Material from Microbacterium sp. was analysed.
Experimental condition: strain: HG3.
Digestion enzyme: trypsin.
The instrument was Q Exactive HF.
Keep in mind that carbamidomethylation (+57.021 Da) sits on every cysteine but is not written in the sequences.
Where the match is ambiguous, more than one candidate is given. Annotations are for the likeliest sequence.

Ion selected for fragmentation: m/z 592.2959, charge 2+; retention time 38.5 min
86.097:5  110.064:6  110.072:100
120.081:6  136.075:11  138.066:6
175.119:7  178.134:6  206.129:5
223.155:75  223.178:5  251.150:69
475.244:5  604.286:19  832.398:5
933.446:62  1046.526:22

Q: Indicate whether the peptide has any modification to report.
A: No modifications to list.

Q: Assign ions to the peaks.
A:
| m/z | ion |
|---|---|
| 86.097 | Imm-L/I |
| 110.072 | Imm-H |
| 175.119 | y1 |
| 223.155 | a2 |
| 251.150 | b2 |
| 475.244 | y3 |
| 604.286 | y4 |
| 832.398 | y6 |
| 933.446 | y7 |
| 1046.526 | y8 |

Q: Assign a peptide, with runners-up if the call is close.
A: HLTLDEWNR (0.99)

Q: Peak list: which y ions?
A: y1, y3, y4, y6, y7 and y8.

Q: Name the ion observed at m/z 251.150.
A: Peak at m/z 251.150, assigned b2: the first 2 residues (HL), charge 1+.

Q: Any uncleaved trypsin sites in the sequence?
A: Zero missed sites.